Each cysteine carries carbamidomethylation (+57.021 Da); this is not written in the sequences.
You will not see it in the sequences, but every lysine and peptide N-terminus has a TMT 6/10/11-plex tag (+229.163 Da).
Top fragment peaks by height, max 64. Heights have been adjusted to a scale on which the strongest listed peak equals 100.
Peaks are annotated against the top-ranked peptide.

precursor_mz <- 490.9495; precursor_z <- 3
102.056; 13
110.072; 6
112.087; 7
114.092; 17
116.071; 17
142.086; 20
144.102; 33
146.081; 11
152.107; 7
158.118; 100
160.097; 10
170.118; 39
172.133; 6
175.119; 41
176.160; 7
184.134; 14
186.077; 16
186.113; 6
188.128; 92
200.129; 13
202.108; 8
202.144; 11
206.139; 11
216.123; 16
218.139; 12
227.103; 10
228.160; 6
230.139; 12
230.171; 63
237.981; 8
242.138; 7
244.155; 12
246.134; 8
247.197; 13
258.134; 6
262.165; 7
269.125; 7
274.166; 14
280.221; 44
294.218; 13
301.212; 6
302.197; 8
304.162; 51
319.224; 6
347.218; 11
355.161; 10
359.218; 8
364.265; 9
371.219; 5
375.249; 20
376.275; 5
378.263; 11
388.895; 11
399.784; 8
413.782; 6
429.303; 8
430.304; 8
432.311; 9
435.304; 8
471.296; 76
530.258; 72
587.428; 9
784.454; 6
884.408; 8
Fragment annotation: y(1) (175.12), y(2) (304.16), y(4) (530.26), y(8) (884.41), b(1) (587.43), b(1)^2+ (294.22), b(3)^2+ (378.26), b(4)^2+ (413.78), b(5)^2+ (471.30), int PAAD (355.16), imm E (102.06), imm R-NH3 (112.09), cleaved tag (230.17)
Top hit: KPAADPEER (prob. 0.98)
Formula: C58[13C]8H109N15[15N]2O20
Theoretical neutral mass: 1469.8244 Da
Error: +1.6 ppm
From protein: Zinc finger CCCH domain-containing protein 8 (Zc3h8, Q9JJ48)
Position in protein: 18-26
Organism: Mus musculus
Precursor neutral mass: 1469.827 Da

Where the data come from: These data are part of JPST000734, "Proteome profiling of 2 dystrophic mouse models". Sample source (organism): Mus musculus. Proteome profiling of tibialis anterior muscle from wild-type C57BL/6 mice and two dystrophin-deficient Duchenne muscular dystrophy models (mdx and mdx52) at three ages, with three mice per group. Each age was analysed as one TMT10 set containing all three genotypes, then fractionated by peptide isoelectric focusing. Enzyme: trypsin. The instrument was Q Exactive, and the fragmentation method was HCD.